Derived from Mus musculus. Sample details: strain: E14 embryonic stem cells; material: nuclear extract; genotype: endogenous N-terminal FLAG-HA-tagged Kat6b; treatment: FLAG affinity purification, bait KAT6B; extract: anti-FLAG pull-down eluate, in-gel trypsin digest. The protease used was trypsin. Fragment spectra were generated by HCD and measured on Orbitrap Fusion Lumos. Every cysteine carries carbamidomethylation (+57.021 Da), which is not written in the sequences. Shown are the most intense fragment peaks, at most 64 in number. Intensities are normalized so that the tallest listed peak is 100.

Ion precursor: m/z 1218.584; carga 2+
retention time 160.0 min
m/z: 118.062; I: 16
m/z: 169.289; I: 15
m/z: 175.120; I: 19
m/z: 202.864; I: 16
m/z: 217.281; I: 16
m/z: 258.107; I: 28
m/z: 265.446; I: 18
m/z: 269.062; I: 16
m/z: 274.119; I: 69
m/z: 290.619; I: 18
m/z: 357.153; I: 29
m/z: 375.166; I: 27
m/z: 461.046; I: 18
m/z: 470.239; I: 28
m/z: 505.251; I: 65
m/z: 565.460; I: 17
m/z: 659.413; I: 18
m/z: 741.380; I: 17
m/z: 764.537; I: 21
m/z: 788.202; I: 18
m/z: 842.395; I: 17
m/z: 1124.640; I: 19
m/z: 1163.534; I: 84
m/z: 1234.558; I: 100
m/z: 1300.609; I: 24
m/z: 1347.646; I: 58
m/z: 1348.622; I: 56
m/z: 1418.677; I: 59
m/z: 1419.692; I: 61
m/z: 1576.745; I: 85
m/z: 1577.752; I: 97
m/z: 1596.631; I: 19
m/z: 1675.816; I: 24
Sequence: SWTLADSVSAALAESAEELGSWR (prob. 90%)
Mods: none
Elemental formula: C106H162N28O38
Neutral mass: 2435.153 Da
Order taken from the database: S1-W2, L4-S7, S9-A10, E14-L19, G20-W22
Peak annotations:
m/z: 118.062; I: 16; annotation: unassigned
m/z: 169.289; I: 15; annotation: unassigned
m/z: 175.120; I: 19; annotation: y1
m/z: 202.864; I: 16; annotation: unassigned
m/z: 217.281; I: 16; annotation: unassigned
m/z: 258.107; I: 28; annotation: unassigned
m/z: 265.446; I: 18; annotation: unassigned
m/z: 269.062; I: 16; annotation: unassigned
m/z: 274.119; I: 69; annotation: b2
m/z: 290.619; I: 18; annotation: unassigned
m/z: 357.153; I: 29; annotation: b3-H2O
m/z: 375.166; I: 27; annotation: b3
m/z: 461.046; I: 18; annotation: unassigned
m/z: 470.239; I: 28; annotation: b4-H2O
m/z: 505.251; I: 65; annotation: y4
m/z: 565.460; I: 17; annotation: unassigned
m/z: 659.413; I: 18; annotation: unassigned
m/z: 741.380; I: 17; annotation: unassigned
m/z: 764.537; I: 21; annotation: unassigned
m/z: 788.202; I: 18; annotation: unassigned
m/z: 842.395; I: 17; annotation: b8-H2O
m/z: 1124.640; I: 19; annotation: unassigned
m/z: 1163.534; I: 84; annotation: y10
m/z: 1234.558; I: 100; annotation: y11
m/z: 1300.609; I: 24; annotation: unassigned
m/z: 1347.646; I: 58; annotation: y12
m/z: 1348.622; I: 56; annotation: unassigned
m/z: 1418.677; I: 59; annotation: y13
m/z: 1419.692; I: 61; annotation: y13 iso1
m/z: 1576.745; I: 85; annotation: y15
m/z: 1577.752; I: 97; annotation: y15 iso1
m/z: 1596.631; I: 19; annotation: unassigned
m/z: 1675.816; I: 24; annotation: y16